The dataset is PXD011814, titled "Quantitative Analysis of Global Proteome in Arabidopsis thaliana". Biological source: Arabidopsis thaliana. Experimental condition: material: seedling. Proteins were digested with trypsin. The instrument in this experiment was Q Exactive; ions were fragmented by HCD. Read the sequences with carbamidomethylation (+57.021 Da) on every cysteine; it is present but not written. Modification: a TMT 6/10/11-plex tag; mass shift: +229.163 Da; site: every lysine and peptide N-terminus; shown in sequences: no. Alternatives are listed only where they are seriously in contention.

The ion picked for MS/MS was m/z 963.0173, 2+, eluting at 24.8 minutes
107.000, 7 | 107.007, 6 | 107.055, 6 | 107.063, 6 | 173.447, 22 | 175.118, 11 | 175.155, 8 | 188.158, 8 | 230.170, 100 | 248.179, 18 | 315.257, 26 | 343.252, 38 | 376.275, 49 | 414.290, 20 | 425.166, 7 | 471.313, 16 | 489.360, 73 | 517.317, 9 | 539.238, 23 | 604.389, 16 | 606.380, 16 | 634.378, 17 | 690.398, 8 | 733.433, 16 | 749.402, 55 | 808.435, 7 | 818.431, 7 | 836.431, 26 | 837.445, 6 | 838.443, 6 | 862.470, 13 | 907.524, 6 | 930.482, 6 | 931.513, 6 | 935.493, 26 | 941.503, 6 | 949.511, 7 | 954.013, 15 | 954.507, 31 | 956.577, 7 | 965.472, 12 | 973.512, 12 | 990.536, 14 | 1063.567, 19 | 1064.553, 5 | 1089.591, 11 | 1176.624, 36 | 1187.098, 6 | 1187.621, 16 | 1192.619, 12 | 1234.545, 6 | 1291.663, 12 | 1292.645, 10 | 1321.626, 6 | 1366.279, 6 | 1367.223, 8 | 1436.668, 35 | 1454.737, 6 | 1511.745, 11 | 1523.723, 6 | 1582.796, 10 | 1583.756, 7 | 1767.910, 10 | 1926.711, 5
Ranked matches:
1. LAGYDSVQEEDLK (prob. 99%)
Calculated monoisotopic mass: 1924.0195 Da
Precursor mass error: +0.3 ppm
Matched intensity: 72%
Backbone bonds with an ion: 12 of 12
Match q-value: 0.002
Taxon: Arabidopsis thaliana
Observed mass: 1924.020 Da
Specificity: one end was not made by the enzyme
Residues whose order the peaks leave open: none
Peak assignments: 230.170 is tag ion, 315.257 is a1, 343.252 is b1, 376.275 is y1, 414.290 is b2, 471.313 is b3, 489.360 is y2, 604.389 is y3, 606.380 is a4, 634.378 is b4, 733.433 is y4, 749.402 is b5, 808.435 is a6, 818.431 is b6-H2O, 836.431 is b6, 862.470 is y5, 935.493 is b7, 954.013 is prec-H2O++, 954.507 is prec-NH3++, 973.512 is y6-NH3, 990.536 is y6, 1063.567 is b8, 1089.591 is y7, 1176.624 is y8, 1192.619 is b9, 1291.663 is y9, 1321.626 is b10, 1436.668 is b11, 1454.737 is y10, 1511.745 is y11, 1582.796 is y12